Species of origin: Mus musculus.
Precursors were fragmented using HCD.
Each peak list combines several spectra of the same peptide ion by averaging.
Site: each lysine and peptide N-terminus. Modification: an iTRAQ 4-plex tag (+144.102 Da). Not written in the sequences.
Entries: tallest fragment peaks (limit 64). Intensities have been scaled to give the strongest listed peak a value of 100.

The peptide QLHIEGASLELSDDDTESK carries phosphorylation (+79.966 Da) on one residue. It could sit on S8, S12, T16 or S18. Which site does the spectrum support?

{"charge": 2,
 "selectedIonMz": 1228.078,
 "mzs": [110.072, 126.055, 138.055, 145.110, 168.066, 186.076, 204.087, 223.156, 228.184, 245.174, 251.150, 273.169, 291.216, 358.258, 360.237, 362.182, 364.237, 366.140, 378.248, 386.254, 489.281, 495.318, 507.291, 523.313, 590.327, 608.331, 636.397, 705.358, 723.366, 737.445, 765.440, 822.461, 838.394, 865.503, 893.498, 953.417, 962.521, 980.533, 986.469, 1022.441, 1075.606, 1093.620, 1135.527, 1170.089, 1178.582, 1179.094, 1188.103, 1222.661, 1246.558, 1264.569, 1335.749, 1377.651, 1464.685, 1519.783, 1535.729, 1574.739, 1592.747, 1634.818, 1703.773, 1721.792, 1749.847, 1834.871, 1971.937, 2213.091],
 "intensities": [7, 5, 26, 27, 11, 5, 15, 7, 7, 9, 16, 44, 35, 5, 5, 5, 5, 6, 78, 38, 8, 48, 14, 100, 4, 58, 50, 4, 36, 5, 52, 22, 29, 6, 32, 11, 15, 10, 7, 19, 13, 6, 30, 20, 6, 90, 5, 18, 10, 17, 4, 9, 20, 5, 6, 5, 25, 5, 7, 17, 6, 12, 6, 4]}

Placement on S12 fits b8 at 980.533, b9 at 1093.620 and b10 at 1222.661; placement on S8 does not. Ion evidence (y5 at 723.366, y6 at 838.394 and y7 at 953.417) fits S12, not T16. It is S12, and not S18, that fits y2 at 378.248, y5 at 723.366 and y6 at 838.394. S12 is the site: QLHIEGASLELS[Phospho]DDDTESK.

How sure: 99%
Peak annotations:
m/z 523.313: b3
m/z 1179.094: parent-H3PO4^2
m/z 378.248: y2
m/z 765.440: b5
m/z 636.397: b4
m/z 495.318: a3
m/z 273.169: b1
m/z 386.254: b2
m/z 723.366: y5
m/z 291.216: y1
m/z 893.498: b7
m/z 1135.527: y9-H3PO4
m/z 838.394: y6
m/z 145.110: cleaved tag
m/z 1592.747: y14-H3PO4
m/z 822.461: b6
m/z 1464.685: y12-H3PO4
m/z 1022.441: y8-H3PO4
m/z 1222.661: b10
m/z 1721.792: y15-H3PO4
m/z 1264.569: y10-H3PO4
m/z 251.150: int LH
m/z 962.521: b8-H2O
m/z 507.291: y3
m/z 1075.606: b9-H2O
m/z 1834.871: y16-H3PO4
m/z 953.417: y7
m/z 980.533: b8
m/z 1377.651: y11-H3PO4
m/z 245.174: a1
m/z 489.281: y3-H2O
m/z 110.072: Imm-H
m/z 223.156: int LH-CO
m/z 986.469: y17-H3PO4^2
m/z 1535.729: y13-H3PO4
m/z 865.503: a7
m/z 1749.847: b15-H3PO4
m/z 1093.620: b9
m/z 1971.937: y17-H3PO4
m/z 1519.783: b13-H3PO4
m/z 737.445: a5
m/z 364.237: int LHI
m/z 358.258: a2
m/z 360.237: y2-H2O
m/z 1634.818: b14-H3PO4
m/z 590.327: y4-H2O
m/z 1335.749: b11
m/z 705.358: y5-H2O